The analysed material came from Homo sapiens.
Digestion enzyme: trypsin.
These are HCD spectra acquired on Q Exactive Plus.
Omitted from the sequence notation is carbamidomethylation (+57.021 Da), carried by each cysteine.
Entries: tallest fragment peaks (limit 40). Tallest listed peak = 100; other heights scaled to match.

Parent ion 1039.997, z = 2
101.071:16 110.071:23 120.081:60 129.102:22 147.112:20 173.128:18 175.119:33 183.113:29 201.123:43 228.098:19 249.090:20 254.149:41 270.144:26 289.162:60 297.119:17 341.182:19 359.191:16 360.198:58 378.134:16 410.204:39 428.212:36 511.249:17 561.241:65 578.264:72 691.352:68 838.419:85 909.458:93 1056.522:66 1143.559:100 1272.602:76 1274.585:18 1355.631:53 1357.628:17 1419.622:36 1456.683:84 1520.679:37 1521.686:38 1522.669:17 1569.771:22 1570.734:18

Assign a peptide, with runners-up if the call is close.
LSASSLTM(ox)ESFAFLW(diox)AGGR, 0.90

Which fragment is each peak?
Imm-F 120.081
a2 173.128
y1 175.119
b2-H2O 183.113
b2 201.123
internal TM(ox) 249.090
b3-H2O 254.149
y3 289.162
b4-H2O 341.182
b4 359.191
y4 360.198
internal TM(ox)E 378.134
b5-H2O 428.212
y5-NH3 561.241
y5 578.264
y6 691.352
y7 838.419
y8 909.458
y9 1056.522
y10 1143.559
y11 1272.602
y12-CH4SO 1355.631
y12 1419.622
y13-CH4SO 1456.683
y13 1520.679
y13 iso1 1521.686
y14-CH4SO 1569.771

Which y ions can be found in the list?
y1, y3, y4, y5, y6, y7, y8, y9, y10, y11, y12 and y13.

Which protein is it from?
Heterogeneous nuclear ribonucleoprotein U (HNRNPU, Q00839), residues 306 to 324.

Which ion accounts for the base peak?
Assignment for m/z 1143.559: y10, i.e. the last 10 residues (SFAFLWAGGR), charge 1+.

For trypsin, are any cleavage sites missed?
No missed sites.